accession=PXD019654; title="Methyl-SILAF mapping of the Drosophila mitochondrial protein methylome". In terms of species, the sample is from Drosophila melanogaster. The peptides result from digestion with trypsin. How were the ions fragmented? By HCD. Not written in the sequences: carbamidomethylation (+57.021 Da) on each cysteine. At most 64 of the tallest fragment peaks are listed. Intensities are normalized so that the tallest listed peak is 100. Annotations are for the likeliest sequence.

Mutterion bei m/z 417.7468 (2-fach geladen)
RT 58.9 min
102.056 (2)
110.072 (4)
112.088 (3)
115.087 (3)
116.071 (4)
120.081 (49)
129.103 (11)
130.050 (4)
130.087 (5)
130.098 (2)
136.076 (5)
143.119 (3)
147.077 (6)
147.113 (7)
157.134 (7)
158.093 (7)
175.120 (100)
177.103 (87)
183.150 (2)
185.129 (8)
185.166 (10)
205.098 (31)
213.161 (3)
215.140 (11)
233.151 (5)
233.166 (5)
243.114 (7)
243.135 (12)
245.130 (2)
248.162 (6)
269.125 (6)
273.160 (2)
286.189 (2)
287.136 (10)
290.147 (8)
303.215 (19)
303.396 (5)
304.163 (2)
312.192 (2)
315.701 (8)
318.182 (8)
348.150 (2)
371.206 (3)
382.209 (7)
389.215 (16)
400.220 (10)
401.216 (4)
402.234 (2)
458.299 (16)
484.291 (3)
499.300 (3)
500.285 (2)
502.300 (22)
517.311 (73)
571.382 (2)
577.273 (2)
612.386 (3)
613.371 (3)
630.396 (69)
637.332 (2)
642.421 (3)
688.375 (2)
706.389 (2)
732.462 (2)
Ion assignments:
- y1+, 147.113
- y3+, 318.182
- y4+, 389.215
- y7+, 706.389
- b5+, 517.311
- b7+, 688.375
- y1-H2O+, 129.103
- y1-NH3+, 130.087
- y4-H2O+, 371.206
- b5-H2O+, 499.300
- b5-NH3+, 500.285
- immonium F, 120.081
Best candidate: KLGFAGNK
Certainty: 55%
Alternative assignments: none
Precursor neutral mass: 833.479 Da